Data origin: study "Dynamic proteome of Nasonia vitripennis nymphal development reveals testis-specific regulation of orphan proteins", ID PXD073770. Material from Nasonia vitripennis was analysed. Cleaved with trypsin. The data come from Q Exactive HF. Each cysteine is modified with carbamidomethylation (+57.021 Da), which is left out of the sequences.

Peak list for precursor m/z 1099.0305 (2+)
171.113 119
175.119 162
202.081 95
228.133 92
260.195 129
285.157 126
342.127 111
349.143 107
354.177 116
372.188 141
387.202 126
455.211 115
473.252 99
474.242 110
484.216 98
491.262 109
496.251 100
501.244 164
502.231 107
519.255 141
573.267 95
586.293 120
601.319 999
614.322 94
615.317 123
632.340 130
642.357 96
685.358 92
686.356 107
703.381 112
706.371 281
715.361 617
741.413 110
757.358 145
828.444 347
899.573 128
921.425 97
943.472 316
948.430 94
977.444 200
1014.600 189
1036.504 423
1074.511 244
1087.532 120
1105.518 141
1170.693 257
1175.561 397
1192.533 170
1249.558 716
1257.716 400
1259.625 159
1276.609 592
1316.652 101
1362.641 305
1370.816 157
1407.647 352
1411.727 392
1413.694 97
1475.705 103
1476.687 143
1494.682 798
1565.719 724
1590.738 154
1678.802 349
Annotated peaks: 260.195 (y2), 601.319 (y5), 715.361 (y6), 828.444 (y7), 943.472 (y8), 1074.511 (y9), 1175.561 (y10), 1276.609 (y11), 1407.647 (y12), 1494.682 (y13), 1565.719 (y14), 1678.802 (y15), 171.113 (b2), 285.157 (b3), 372.188 (b4), 519.255 (b5), 632.340 (b6), 703.381 (b7), 354.177 (b4-H2O), 501.244 (b5-H2O), 502.231 (b5-NH3), 615.317 (b6-NH3), 686.356 (b7-NH3), 491.262 (a5), 202.081 (int. NS), 228.133 (int. LN), 342.127 (int. PDE), 455.211 (int. PDEL)
Top hit: GLNSFLASMTTMDINPDELK
Certainty: very strong, 99%
Mods: none | Precursor error: +1.0 ppm | Bonds covered: 15 of 19 | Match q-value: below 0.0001 | Neutral mass: 2196.046 Da | Order not shown by the fragments: G1-L2, P16-E18, L19-K20